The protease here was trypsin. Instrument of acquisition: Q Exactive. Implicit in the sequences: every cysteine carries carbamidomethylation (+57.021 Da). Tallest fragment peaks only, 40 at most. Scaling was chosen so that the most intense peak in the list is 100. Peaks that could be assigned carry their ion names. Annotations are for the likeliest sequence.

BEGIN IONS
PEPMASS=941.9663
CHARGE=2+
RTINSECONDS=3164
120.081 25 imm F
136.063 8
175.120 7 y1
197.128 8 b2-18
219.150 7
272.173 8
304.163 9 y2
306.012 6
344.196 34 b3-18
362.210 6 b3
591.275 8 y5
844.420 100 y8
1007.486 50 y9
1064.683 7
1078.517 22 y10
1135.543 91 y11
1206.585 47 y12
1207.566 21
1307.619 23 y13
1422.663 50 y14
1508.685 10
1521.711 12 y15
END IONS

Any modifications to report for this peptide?
The answer is no.

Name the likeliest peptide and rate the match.
1. ITFVDTAGAYPGVSAEER, almost certain

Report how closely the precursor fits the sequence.
That is an error of +3.8 ppm, since the calculated m/z is 941.9627.

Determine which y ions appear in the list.
y1, y2, y5, y8, y9, y10, y11, y12, y13, y14 and y15.

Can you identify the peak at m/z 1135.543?
The peak at m/z 1135.543 is assigned to y11, which represents the last 11 residues (GAYPGVSAEER), charge 1+.